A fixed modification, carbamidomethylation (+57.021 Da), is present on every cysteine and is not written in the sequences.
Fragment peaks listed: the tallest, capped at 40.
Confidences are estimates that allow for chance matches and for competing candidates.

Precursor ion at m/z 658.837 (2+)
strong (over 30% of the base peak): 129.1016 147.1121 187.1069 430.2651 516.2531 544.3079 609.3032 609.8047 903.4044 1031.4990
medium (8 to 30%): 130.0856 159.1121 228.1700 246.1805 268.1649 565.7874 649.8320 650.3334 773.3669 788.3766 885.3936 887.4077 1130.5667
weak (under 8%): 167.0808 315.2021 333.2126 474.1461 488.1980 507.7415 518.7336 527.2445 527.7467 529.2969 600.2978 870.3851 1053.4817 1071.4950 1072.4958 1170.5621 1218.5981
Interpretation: VSVKDEDNPSVK
Posterior probability: 99%
Runners-up: n/a
PTMs: none | Share of listed intensity explained: 95% | Backbone bonds with an ion: 10 of 11 | Neutral mass: 1315.659 Da
Peak assignments: 129.1016 is y1-H2O+; 130.0856 is y1-NH3+; 147.1121 is y1+; 159.1121 is a2+; 187.1069 is b2+; 228.1700 is y2-H2O+; 246.1805 is y2+; 268.1649 is b3-H2O+; 315.2021 is y3-H2O+; 333.2126 is y3+; 430.2651 is y4+; 474.1461 is int(DEDN); 488.1980 is int(KDED); 507.7415 is y9-NH3++; 516.2531 is y9++; 527.2445 is b10-H2O++; 527.7467 is b10-H2O++ isotope; 529.2969 is b5+; 544.3079 is y5+; 565.7874 is y10++; 600.2978 is y11-H2O++; 609.3032 is y11++; 609.8047 is y11++ isotope; 649.8320 is parent-H2O++; 773.3669 is b7+; 788.3766 is y7+; 870.3851 is b8-NH3+; 885.3936 is y8-H2O+; 887.4077 is b8+; 903.4044 is y8+; 1031.4990 is y9+; 1053.4817 is b10-H2O+; 1071.4950 is b10+; 1130.5667 is y10+; 1170.5621 is b11+

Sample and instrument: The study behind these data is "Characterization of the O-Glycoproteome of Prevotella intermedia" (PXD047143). Origin (species): Prevotella intermedia ATCC 25611 = DSM 20706. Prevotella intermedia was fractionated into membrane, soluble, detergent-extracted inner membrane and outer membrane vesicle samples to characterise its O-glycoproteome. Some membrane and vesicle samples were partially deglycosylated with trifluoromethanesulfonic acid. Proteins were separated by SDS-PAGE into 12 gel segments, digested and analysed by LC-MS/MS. Proteins were digested with trypsin. These spectra were measured on Orbitrap Fusion Lumos.